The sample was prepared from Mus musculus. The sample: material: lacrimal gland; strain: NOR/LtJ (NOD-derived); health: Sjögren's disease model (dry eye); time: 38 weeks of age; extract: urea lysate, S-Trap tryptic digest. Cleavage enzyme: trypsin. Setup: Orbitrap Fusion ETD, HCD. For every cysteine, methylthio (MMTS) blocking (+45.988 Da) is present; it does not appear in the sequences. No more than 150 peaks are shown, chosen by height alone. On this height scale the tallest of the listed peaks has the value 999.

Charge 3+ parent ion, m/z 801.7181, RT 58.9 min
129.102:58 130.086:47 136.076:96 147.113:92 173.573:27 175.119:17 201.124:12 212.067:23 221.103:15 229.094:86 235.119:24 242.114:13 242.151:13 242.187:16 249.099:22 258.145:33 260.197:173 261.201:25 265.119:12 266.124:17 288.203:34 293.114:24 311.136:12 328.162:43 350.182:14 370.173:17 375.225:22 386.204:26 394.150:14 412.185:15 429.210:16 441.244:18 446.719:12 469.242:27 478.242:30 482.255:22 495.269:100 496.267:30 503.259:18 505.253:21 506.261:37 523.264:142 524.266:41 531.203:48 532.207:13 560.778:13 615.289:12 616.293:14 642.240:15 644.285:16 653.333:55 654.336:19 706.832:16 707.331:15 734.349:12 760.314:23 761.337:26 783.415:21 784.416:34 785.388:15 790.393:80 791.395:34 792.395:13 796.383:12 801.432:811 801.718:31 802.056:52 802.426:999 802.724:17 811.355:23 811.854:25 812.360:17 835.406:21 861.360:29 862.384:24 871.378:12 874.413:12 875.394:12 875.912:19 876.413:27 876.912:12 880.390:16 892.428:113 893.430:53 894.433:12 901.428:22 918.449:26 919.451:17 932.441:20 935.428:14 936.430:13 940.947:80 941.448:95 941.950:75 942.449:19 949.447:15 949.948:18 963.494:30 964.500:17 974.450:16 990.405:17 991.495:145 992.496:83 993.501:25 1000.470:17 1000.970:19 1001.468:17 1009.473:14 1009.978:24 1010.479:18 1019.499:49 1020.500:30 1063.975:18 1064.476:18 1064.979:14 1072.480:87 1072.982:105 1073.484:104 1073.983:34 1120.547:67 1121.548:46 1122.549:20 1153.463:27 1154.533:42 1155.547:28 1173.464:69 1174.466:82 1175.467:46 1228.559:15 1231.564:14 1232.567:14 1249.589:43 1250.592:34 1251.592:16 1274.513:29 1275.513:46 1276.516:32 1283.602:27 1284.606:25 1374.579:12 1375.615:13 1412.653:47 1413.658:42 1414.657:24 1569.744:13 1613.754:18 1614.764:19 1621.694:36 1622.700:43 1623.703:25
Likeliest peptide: SGIQHPGSAGVYETTQHFMDIK
ID confidence: almost certain, 99%
Other possibilities: n/a
Modifications: none | Formula: C105H159N29O34S | Calculated monoisotopic mass: 2402.1325 Da | Precursor mass error: -0.0 ppm | Matched intensity: 51% | Protein: Protein ERGIC-53 (Lman1, Q9D0F3) | Residues: 426-447 | Organism: Mus musculus
Fragment assignments: 147.113 = y1 +K; 260.197 = y2 +I; 375.225 = y3 +D; 506.261 = y4 +M; 653.333 = y5 +F; 790.393 = y6 +H; 918.449 = y7 +Q; 1019.499 = y8 +T; 1120.547 = y9 +T; 560.778 = y9++; 1249.589 = y10 +E; 1412.653 = y11 +Y; 706.832 = y11++; 940.947 = y17++; 1009.473 = y18++ +H; 258.145 = b3 +SGI; 386.204 = b4 +Q; 523.264 = b5 +H; 835.406 = b9; 892.428 = b10 +G; 446.719 = b10++; 991.495 = b11 +V; 1283.602 = b13 +YE; 1613.754 = b16 +TTQ; 875.912 = b17++ +H; 949.447 = b18++ +F; 1072.480 = b20++ +MD; 129.102 = y1-H2O; 130.086 = y1-NH3; 242.187 = y2-H2O; 901.428 = y7-NH3; 616.293 = y10-H2O++; 932.441 = y17-NH3++; 1000.470 = y18-H2O++; 505.253 = b5-H2O; 874.413 = b10-H2O; 875.394 = b10-NH3; 734.349 = b15-H2O++; 1063.975 = b20-NH3++; 495.269 = a5; 801.718 = precursor+++; 235.119 = int. HP; 242.114 = int. PGS; 242.151 = int. IQ; 265.119 = int. YE-CO; 266.124 = int. QH; 293.114 = int. YE; 370.173 = int. PGSAG; 469.242 = int. PGSAGV; 531.203 = int. HFMD; 136.076 = immonium Y; 261.201 = y2 13C; 524.266 = b5 13C; 532.207 = int. HFMD 13C; 654.336 = y5 13C; 707.331 = y11++ 13C; 791.395 = y6 13C; 792.395 = y6 13C2; 802.056 = precursor+++ 13C; 876.413 = b17++ 13C; 876.912 = b17++ 13C2; 893.430 = b10 13C; 894.433 = b10 13C2; 919.451 = y7 13C; 941.448 = y17++ 13C; 941.950 = y17++ 13C2; 942.449 = y17++ 13C3; 949.948 = b18++ 13C; 992.496 = b11 13C; 993.501 = b11 13C2; 1000.970 = y18-H2O++ 13C; 1001.468 = y18-H2O++ 13C2; 1009.978 = y18++ 13C; 1010.479 = y18++ 13C2; 1020.500 = y8 13C; 1064.476 = b20-NH3++ 13C; 1064.979 = b20-NH3++ 13C2; 1072.982 = b20++ 13C; 1073.484 = b20++ 13C2; 1073.983 = b20++ 13C3; 1121.548 = y9 13C; 1122.549 = y9 13C2; 1250.592 = y10 13C; 1251.592 = y10 13C2; 1284.606 = b13 13C; 1413.658 = y11 13C; 1414.657 = y11 13C2; 1614.764 = b16 13C